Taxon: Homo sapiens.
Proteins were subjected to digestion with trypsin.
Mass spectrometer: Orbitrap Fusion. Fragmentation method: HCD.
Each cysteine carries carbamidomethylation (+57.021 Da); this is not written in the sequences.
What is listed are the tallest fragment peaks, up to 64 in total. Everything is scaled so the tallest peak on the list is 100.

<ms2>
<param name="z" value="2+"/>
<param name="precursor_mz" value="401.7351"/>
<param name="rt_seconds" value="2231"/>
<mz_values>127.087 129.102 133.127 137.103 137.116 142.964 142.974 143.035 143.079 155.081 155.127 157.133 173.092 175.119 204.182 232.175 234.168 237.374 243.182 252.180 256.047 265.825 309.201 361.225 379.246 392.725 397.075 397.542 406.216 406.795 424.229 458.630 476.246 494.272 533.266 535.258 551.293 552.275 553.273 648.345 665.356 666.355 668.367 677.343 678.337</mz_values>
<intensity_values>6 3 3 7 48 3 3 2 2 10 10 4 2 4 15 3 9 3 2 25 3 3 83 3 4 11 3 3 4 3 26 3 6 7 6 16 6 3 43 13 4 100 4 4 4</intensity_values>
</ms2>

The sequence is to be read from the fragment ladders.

With m/z 401.7351 and charge 2+, the precursor has a neutral mass of 801.456 Da.

Here is the y series, read from the C-terminus and starting from water plus a proton (19.018):
y1 155.127: +136.109 = K(+8.01)
y2 252.180: +97.053 = P
y3 309.201: +57.021 = G
y4 424.229: +115.028 = D
y5 553.273: +129.044 = E
y6 666.355: +113.082 = L/I
MH+ minus the last y ion: 136.11 = K(+8.01)

b series read N-terminus first; origin at a proton (1.007):
b? 379.246: +378.239 = a gap of unknown composition
b? 494.272: +115.026 = D
b? 551.293: +57.021 = G
b? 648.345: +97.052 = P
(MH+ - H2O) less the final b ion: 136.11 = K(+8.01)

Matched to K[Label:13C(6)15N(2)]LEDGPK[Label:13C(6)15N(2)], 801.457 Da calc. Caveat: nothing in these steps tells L from I.

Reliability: very high, 99%
Peak identities:
m/z 127.087: int GP-CO
m/z 137.116: y1-H2O
m/z 155.081: int GP
m/z 155.127: y1
m/z 234.168: y2-H2O
m/z 252.180: y2
m/z 309.201: y3
m/z 379.246: b3
m/z 406.216: y4-H2O
m/z 424.229: y4
m/z 494.272: b4
m/z 535.258: y5-H2O
m/z 551.293: b5
m/z 553.273: y5
m/z 648.345: b6
m/z 666.355: y6